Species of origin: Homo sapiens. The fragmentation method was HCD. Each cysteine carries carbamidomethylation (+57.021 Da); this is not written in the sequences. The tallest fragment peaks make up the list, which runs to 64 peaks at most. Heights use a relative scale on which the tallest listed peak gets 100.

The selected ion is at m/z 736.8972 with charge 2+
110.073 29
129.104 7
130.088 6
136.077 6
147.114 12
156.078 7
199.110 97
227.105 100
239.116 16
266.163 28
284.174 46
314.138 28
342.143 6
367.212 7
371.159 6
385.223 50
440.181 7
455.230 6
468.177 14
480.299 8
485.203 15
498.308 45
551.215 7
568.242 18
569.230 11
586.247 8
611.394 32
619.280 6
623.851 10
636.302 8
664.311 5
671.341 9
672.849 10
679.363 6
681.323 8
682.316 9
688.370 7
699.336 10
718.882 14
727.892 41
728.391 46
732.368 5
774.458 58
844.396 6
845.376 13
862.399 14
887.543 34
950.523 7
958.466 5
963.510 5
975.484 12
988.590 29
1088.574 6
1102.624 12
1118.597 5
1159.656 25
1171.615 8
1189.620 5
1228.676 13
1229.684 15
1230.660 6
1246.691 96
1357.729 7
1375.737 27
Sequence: PESGNTLYILTHK
Confidence: very high, 99%
PTMs: none
Formula: C66H105N17O21
Intensity explained: 91%
Backbone bonds with an ion: 12 of 12
Organism: Homo sapiens
Observed mass: 1471.780 Da
Annotated peaks: b2 227.105, a2 199.110, y11 1246.691, y6 774.458, y3 385.223, y2 284.174, parent-NH3++ 728.391, y4 498.308, parent-H2O++ 727.892, y7 887.543, y5 611.394, Imm-H 110.073, y8 988.590, b3 314.138, y2-H2O 266.163, y12 1375.737, y10 1159.656, b6-H2O 568.242, int. TH 239.116, b5 485.203, y11-H2O M+1 1229.684, b8 862.399, b5-NH3 468.177, y11-H2O 1228.676, b8-NH3 845.376, y1 147.114, b9 975.484, b6-NH3 569.230, b7 699.336, y11++ 623.851, a7 671.341, b7-NH3 682.316, y4-H2O 480.299, b11-H2O 1171.615, b6 586.247, b7-H2O 681.323, y3-H2O 367.212, y12-H2O 1357.729, y1-H2O 129.104, y12++ 688.370, Imm-Y 136.077, y1-NH3 130.088, b8-H2O 844.396, b10 1088.574, b4 371.159, y12-H2O++ 679.363, b11 1189.620, b9-NH3 958.466